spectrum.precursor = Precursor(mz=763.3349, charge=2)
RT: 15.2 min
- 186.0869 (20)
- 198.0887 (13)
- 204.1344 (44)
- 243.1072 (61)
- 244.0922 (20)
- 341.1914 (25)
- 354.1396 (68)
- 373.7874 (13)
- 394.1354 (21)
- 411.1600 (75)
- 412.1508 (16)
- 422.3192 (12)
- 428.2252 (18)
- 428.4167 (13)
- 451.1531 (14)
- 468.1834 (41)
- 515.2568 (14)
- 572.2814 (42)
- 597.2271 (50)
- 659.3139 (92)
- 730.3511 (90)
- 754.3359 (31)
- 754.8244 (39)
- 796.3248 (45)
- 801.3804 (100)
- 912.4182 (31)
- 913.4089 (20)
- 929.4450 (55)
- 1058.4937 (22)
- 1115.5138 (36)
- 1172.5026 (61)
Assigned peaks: {"204.1344": "y2 +GK", "341.1914": "y3 +H", "428.2252": "y4 +S", "515.2568": "y5 +S", "572.2814": "y6 +G", "659.3139": "y7 +S", "730.3511": "y8 +A", "801.3804": "y9 +A", "929.4450": "y10 +Q", "1058.4937": "y11 +E", "1115.5138": "y12 +G", "354.1396": "b4", "411.1600": "b5 +G", "468.1834": "b6 +G", "597.2271": "b7 +E", "796.3248": "b9 +QA", "912.4182": "y10-NH3", "394.1354": "b5-NH3", "451.1531": "b6-NH3", "198.0887": "a3", "754.3359": "parent-H2O 2+", "754.8244": "parent-NH3 2+", "186.0869": "GQ internal", "243.1072": "GGQ internal", "244.0922": "GGE internal"}
Top hit: [Gln->pyro-Glu]-QGGQGGEQAASGSSHGK (very strong, 99%)
Modifications: cyclisation to pyroglutamate on the N-terminus
Theoretical neutral mass: 1524.6553 Da
Intensity explained: 89%
Source protein: Hemerythrin-like domain-containing protein (RvY_17842-1, A0A1D1W3T7)
Observed mass: 1524.655 Da

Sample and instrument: The study covers Ramazzottius varieornatus and Hypsibius exemplaris. Peptides were produced with trypsin as the protease. Instrument used: Orbitrap Exploris 480. Fragmentation used: HCD.